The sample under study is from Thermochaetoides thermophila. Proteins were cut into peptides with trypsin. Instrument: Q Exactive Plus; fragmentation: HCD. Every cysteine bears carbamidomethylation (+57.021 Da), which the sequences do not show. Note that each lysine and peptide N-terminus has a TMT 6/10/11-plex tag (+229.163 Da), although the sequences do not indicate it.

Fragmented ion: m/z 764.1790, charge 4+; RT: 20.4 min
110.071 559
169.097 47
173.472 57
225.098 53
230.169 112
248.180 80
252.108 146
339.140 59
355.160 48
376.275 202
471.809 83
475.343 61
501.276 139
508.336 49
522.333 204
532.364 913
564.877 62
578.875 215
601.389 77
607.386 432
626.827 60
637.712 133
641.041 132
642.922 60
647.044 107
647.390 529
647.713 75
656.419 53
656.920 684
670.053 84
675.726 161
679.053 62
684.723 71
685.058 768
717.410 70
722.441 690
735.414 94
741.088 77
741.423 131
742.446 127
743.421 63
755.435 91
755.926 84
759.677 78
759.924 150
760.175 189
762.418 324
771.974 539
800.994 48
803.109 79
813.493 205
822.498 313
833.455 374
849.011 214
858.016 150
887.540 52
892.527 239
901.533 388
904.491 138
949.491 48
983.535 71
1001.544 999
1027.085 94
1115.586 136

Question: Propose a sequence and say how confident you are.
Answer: KLGGQTIGVMVTASHNPAADN(deam)GVK (99%)

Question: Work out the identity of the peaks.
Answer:
* 110.07 = imm H
* 169.10 = PA internal
* 225.10 = SH internal
* 230.17 = whole tag
* 252.11 = HN internal
* 339.14 = SHN internal
* 355.16 = PAAD internal
* 376.28 = y1
* 471.81 = b5^2+
* 475.34 = y2
* 501.28 = y8^2+
* 522.33 = b6^2+
* 532.36 = y3
* 578.88 = b7^2+
* 607.39 = b8^2+
* 626.83 = y10^2+
* 647.04 = b15^3+
* 647.39 = y4
* 656.92 = b9^2+
* 685.06 = b16^3+
* 717.41 = b17^3+
* 722.44 = b10^2+
* 741.09 = b18^3+
* 741.42 = b18^3+ iso1
* 759.68 = p-H2O^4+
* 759.92 = p-NH3^4+
* 760.18 = p-NH3^4+ iso1
* 762.42 = y5
* 771.97 = b11^2+
* 803.11 = b20^3+
* 813.49 = b12-H2O^2+
* 822.50 = b12^2+
* 833.46 = y6
* 849.01 = b13-H2O^2+
* 858.02 = b13^2+
* 892.53 = b14-H2O^2+
* 901.53 = b14^2+
* 904.49 = y7
* 949.49 = y17^2+
* 983.54 = y8-H2O
* 1001.54 = y8
* 1027.09 = b16^2+
* 1115.59 = y9

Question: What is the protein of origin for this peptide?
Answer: Phosphoacetylglucosamine mutase (CTHT_0052760, G0SDR9, Chaetomium thermophilum), residues 57 to 80.

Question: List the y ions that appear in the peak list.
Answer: y1, y2, y3, y4, y5, y6, y7, y8, y9, y10 and y17.

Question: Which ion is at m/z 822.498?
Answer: The peak at m/z 822.498 is the ion b12^2+, which here means the first 12 residues (KLGGQTIGVMVT), charge 2+.